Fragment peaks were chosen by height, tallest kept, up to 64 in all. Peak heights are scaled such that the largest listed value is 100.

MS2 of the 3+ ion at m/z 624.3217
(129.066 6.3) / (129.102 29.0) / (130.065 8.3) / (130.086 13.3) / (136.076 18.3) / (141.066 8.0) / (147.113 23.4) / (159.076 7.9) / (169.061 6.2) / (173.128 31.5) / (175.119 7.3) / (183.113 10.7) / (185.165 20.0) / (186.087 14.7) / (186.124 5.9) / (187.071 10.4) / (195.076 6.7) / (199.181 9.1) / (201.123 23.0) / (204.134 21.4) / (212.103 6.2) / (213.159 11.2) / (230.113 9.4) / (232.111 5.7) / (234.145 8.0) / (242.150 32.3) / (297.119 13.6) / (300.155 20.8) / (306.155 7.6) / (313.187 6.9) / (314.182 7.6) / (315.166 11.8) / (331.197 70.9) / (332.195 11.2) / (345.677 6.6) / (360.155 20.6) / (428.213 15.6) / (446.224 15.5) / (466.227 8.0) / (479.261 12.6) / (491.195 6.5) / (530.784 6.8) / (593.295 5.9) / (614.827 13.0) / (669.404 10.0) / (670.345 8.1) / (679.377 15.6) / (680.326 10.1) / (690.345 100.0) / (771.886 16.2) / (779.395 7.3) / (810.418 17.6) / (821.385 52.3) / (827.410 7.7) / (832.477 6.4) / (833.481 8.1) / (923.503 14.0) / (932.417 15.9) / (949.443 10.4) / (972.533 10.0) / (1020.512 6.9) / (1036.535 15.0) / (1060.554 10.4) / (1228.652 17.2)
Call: VTQGQEPAHLMSLFQGK
Chance of being right: 99%
Modifications: none; Formula: C82H131N23O25S; Precursor mass error: +1.4 ppm; Matched intensity: 34%; Bond coverage: 11 of 16
Matched peaks:
(129.066 6.3) (?) / (129.102 29.0) (y1-H2O) / (130.065 8.3) (?) / (130.086 13.3) (y1-NH3) / (136.076 18.3) (?) / (141.066 8.0) (?) / (147.113 23.4) (y1) / (159.076 7.9) (?) / (169.061 6.2) (?) / (173.128 31.5) (a2) / (175.119 7.3) (?) / (183.113 10.7) (b2-H2O) / (185.165 20.0) (?) / (186.087 14.7) (?) / (186.124 5.9) (y2-H2O) / (187.071 10.4) (?) / (195.076 6.7) (?) / (199.181 9.1) (?) / (201.123 23.0) (b2) / (204.134 21.4) (y2) / (212.103 6.2) (?) / (213.159 11.2) (?) / (230.113 9.4) (?) / (232.111 5.7) (?) / (234.145 8.0) (?) / (242.150 32.3) (?) / (297.119 13.6) (?) / (300.155 20.8) (?) / (306.155 7.6) (internal PAH) / (313.187 6.9) (?) / (314.182 7.6) (y3-H2O) / (315.166 11.8) (y3-NH3) / (331.197 70.9) (?) / (332.195 11.2) (y3) / (345.677 6.6) (?) / (360.155 20.6) (?) / (428.213 15.6) (?) / (446.224 15.5) (?) / (466.227 8.0) (?) / (479.261 12.6) (y4) / (491.195 6.5) (?) / (530.784 6.8) (y9^2) / (593.295 5.9) (?) / (614.827 13.0) (y11^2) / (669.404 10.0) (?) / (670.345 8.1) (y12-H2O^2) / (679.377 15.6) (y6) / (680.326 10.1) (?) / (690.345 100.0) (?) / (771.886 16.2) (y14^2) / (779.395 7.3) (?) / (810.418 17.6) (y7) / (821.385 52.3) (?) / (827.410 7.7) (y15-NH3^2) / (832.477 6.4) (?) / (833.481 8.1) (?) / (923.503 14.0) (y8) / (932.417 15.9) (?) / (949.443 10.4) (?) / (972.533 10.0) (?) / (1020.512 6.9) (?) / (1036.535 15.0) (?) / (1060.554 10.4) (y9) / (1228.652 17.2) (y11)

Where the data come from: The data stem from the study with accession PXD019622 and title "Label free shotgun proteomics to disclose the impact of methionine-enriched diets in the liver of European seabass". Organism of origin: Dicentrarchus labrax. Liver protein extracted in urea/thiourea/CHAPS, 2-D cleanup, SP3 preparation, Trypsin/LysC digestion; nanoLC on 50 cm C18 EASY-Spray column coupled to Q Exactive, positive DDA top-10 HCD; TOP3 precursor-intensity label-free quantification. Experimental condition: material: liver; time: 85 days of feeding. The protease used was trypsin. Which instrument? Q Exactive.